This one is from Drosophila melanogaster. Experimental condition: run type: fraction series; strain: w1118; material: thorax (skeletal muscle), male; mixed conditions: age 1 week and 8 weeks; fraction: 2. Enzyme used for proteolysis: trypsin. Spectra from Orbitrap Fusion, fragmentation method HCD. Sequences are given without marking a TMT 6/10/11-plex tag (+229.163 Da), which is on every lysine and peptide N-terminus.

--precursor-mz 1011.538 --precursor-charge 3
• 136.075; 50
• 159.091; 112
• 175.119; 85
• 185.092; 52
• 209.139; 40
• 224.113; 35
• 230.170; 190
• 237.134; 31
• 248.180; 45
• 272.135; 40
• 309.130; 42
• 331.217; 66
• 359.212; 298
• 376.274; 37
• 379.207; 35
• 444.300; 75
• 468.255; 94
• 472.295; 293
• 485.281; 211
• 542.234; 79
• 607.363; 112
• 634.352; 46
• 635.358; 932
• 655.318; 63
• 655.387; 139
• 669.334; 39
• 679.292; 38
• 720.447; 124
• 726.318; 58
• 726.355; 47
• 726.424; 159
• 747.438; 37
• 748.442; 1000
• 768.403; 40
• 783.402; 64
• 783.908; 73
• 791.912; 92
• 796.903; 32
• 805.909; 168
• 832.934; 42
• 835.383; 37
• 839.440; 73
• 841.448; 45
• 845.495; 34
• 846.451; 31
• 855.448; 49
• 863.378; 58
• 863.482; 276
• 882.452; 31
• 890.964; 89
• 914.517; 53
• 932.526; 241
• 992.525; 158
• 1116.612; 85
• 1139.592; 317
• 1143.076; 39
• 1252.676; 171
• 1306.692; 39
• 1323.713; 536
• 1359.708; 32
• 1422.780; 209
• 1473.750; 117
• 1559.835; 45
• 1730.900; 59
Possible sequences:
* EIYIPSPSWGNHVAIFEHAGLPVNR, 0.99
PTMs: only the fixed ones
Monoisotopic mass: 3031.5871 Da
Bonds covered: 20 of 24
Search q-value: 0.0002
Measured neutral mass: 3031.592 Da
Assignments:
• 136.075; 50 <Y immonium>
• 159.091; 112 <W immonium>
• 175.119; 85 <y1>
• 185.092; 52 <int. PS>
• 209.139; 40 <int. HV-CO>
• 224.113; 35 <?>
• 230.170; 190 <whole tag>
• 237.134; 31 <int. HV>
• 248.180; 45 <?>
• 272.135; 40 <y2-NH3>
• 309.130; 42 <int. GNH>
• 331.217; 66 <a1>
• 359.212; 298 <b1>
• 376.274; 37 <?>
• 379.207; 35 <int. HAGL>
• 444.300; 75 <a2>
• 468.255; 94 <y4-NH3>
• 472.295; 293 <b2>
• 485.281; 211 <y4>
• 542.234; 79 <int. PSWGN>
• 607.363; 112 <a3>
• 634.352; 46 <?>
• 635.358; 932 <b3>
• 655.318; 63 <?>
• 655.387; 139 <y6>
• 669.334; 39 <?>
• 679.292; 38 <int. PSWGNH>
• 720.447; 124 <a4>
• 726.318; 58 <?>
• 726.355; 47 <?>
• 726.424; 159 <y7>
• 747.438; 37 <?>
• 748.442; 1000 <b4>
• 768.403; 40 <?>
• 783.402; 64 <?>
• 783.908; 73 <?>
• 791.912; 92 <?>
• 796.903; 32 <b12-H2O++>
• 805.909; 168 <b12++>
• 832.934; 42 <?>
• 835.383; 37 <?>
• 839.440; 73 <?>
• 841.448; 45 <?>
• 845.495; 34 <b5>
• 846.451; 31 <y8-NH3>
• 855.448; 49 <b13++>
• 863.378; 58 <?>
• 863.482; 276 <y8>
• 882.452; 31 <b14-NH3++>
• 890.964; 89 <b14++>
• 914.517; 53 <b6-H2O>
• 932.526; 241 <b6>
• 992.525; 158 <y9>
• 1116.612; 85 <b8>
• 1139.592; 317 <y10>
• 1143.076; 39 <y21++>
• 1252.676; 171 <y11>
• 1306.692; 39 <y12-NH3>
• 1323.713; 536 <y12>
• 1359.708; 32 <b10>
• 1422.780; 209 <y13>
• 1473.750; 117 <b11>
• 1559.835; 45 <y14>
• 1730.900; 59 <y16>